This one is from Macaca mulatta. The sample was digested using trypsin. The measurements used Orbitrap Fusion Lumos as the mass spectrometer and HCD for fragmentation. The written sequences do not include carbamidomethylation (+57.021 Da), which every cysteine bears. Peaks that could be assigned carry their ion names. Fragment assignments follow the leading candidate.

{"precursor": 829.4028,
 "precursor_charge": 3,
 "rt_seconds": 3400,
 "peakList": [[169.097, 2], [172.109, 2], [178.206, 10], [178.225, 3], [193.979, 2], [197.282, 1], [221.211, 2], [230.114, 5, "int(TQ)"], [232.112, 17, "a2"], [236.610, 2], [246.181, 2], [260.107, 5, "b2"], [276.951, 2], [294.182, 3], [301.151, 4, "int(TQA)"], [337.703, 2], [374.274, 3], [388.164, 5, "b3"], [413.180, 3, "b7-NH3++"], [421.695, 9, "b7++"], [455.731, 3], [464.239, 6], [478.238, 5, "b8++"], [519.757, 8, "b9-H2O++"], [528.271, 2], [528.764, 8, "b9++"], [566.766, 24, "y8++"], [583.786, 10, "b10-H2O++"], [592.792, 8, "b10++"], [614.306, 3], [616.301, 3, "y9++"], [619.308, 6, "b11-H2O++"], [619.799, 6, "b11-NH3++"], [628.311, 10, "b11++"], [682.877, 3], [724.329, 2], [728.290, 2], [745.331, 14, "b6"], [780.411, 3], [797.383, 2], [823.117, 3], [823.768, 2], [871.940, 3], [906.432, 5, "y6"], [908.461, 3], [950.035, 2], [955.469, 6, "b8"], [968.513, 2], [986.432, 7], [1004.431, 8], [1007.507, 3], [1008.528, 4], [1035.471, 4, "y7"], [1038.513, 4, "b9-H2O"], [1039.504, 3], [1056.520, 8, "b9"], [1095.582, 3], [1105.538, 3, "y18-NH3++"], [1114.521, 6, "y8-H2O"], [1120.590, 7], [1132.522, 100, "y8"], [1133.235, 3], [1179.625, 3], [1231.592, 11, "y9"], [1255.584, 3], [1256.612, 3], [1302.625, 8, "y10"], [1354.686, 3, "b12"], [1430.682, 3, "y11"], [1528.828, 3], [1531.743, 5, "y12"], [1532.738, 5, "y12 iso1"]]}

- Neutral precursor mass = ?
  Subtract 1.00728 from the m/z and multiply the result by 3: 2485.187 Da.

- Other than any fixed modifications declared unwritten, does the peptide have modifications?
  Nope.

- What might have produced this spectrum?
  CVQKDNPLTQAVPECQRWEK
Reliability: 99%

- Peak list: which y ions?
  y6, y7, y8, y9, y10, y11 and y12.